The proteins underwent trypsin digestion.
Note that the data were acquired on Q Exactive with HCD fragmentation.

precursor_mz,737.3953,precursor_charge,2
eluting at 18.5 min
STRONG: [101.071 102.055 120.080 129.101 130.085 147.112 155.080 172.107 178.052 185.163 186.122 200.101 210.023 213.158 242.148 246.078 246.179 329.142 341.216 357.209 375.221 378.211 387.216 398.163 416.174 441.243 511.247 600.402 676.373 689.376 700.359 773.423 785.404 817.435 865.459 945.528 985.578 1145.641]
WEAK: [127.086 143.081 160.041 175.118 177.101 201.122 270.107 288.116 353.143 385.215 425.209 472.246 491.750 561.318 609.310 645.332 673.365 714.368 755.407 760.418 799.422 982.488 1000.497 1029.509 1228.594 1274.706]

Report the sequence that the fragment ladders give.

In neutral form, the 2+ precursor at m/z 737.3953 has a mass of 1472.776 Da.

Stepping through the y ions from the C-terminus, beginning from water plus a proton (19.018):
y1 147.112: +128.094 = K
y2 246.179: +99.067 = V
y3 375.221: +129.042 = E
y ion 561.318: +186.097 = possibly W, or S + V (order not shown)
y ion 689.376: +128.058 = possibly Q, or A + G (order not shown)
y ion 760.418: +71.042 = A
y ion 817.435: +57.017 = G
y ion 945.528: +128.093 = K
y ion 1145.641: +200.113 = possibly L/I + S, or T + V (order not shown)
The last y ion falls 328.14 short of MH+, which corresponds to a gap of unknown composition

b series, read from the N-terminus, starting from a proton (1.007):
b2 200.101: +199.094 = possibly A + Q (order not shown)
b3 329.142: +129.041 = E
b4 416.174: +87.032 = S
b ion 714.368: +298.194 = a gap of unknown composition
b ion 785.404: +71.036 = A
b ion 1000.497: +215.093 = possibly N + T, or Q + S (order not shown)
b ion 1228.594: +228.097 = possibly D + L/I, or E + V, or M + P, or N + N (order not shown)
Between the last b ion and the whole peptide (MH+ - H2O): 227.18 = possibly K + V (order not shown)

Across the two ladders, b 416.174 to the complement of y 945.528: 113.09 = L/I
Across the two ladders, b 1000.497 to the complement of y 561.318: 87.02 = S
Across the two ladders, b 1000.497 to the complement of y 375.221: 99.07 = V

So far the sequence reads [199.094 Da]ESLKGA[128.058 Da]SVEVK, with masses in place of the unread parts. L is written for L/I.

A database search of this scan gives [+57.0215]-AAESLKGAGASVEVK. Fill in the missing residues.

- [+57.0215]-AA: calculated 199.096, observed 199.094
- GA: calculated 128.059, observed 128.058
The whole peptide comes to 1472.783 Da, against 1472.776 measured.

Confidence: 0.90
Fragment assignments:
y1-H2O+ 129.101
a2+ 172.107
b2+ 200.101
a1+ 101.071
y9+ 817.435
y1+ 147.112
b4-H2O+ 398.163
y2+ 246.179
y1-NH3+ 130.085
y10+ 945.528
b3+ 329.142
y3-H2O+ 357.209
b4+ 416.174
y7+ 689.376
b5-H2O+ 511.247
Imm-E 102.055
y12+ 1145.641
y3+ 375.221
b8+ 785.404
internal KG 186.122
y8+ 760.418
b13+ 1228.594
b11-H2O++ 491.750
b11-H2O+ 982.488
y14++ 673.365
y9-H2O+ 799.422
internal AES-H2O 270.107
internal SL 201.122
b11+ 1000.497
y5+ 561.318
b7+ 714.368
internal AES 288.116